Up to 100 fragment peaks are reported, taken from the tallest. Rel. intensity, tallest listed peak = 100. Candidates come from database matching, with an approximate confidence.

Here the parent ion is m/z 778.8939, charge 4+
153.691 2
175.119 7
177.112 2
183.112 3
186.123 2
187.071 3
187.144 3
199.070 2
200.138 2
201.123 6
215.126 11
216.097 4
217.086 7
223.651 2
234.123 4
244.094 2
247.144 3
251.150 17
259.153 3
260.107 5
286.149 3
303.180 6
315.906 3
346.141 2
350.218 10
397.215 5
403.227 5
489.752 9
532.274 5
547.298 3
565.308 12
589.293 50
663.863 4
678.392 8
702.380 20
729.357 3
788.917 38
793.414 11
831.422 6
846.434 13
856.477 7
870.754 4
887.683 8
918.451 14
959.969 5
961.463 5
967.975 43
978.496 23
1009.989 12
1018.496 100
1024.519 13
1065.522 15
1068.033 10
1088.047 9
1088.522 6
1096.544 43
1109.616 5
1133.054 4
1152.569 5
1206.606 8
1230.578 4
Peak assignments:
175.119 → y1
183.112 → internal VT-H2O
187.071 → internal GE
201.123 → internal VT
216.097 → internal TN
244.094 → internal DQ
251.150 → b2
286.149 → y2-H2O
350.218 → b3
397.215 → b7++
403.227 → y3
489.752 → b9++
532.274 → y4
547.298 → b5-H2O
565.308 → b5
589.293 → y5
678.392 → b6
702.380 → y6
788.917 → y13++
793.414 → b7
831.422 → y7
846.434 → y14++
918.451 → y8
961.463 → b9-NH3
967.975 → b17++
978.496 → b9
1009.989 → y17-NH3++
1018.496 → y17++
1024.519 → b18++
1065.522 → y9
1068.033 → y18++
1096.544 → y19++
1133.054 → b20-NH3++
Interpretation: LHVTNLDQGVTNEDIRELFSEIGEVER (99%)
Modifications: none | Monoisotopic mass: 3111.5473 Da | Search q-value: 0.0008

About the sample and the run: The sample under study is from Arabidopsis thaliana. The protease used was trypsin.